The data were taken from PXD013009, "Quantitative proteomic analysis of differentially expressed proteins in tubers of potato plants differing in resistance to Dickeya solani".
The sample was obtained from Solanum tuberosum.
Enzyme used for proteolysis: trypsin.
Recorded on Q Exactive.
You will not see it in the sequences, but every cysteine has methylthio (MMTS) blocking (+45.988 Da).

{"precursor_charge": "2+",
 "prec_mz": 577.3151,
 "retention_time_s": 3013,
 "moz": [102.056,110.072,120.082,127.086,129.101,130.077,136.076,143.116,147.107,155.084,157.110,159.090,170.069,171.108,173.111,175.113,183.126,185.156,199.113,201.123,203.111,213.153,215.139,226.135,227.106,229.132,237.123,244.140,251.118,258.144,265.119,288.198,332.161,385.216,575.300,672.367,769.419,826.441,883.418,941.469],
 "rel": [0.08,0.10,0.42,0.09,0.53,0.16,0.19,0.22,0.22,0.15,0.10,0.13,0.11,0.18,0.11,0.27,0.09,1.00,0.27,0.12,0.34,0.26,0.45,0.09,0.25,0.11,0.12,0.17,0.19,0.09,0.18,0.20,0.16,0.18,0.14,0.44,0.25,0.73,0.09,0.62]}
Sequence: VLDGPPGITER, probability 0.90
Cleavages seen: 4 of 10 | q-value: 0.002 | Taxon: Solanum tuberosum | Precursor neutral mass: 1152.616 Da | Order not shown by the fragments: V1-L2, P6-R11
Labelled peaks:
* 102.056 = E immonium
* 157.110 = y1-H2O+
* 385.216 = y7++
* 672.367 = y6+
* 769.419 = y7+
* 826.441 = y8+
* 941.469 = y9+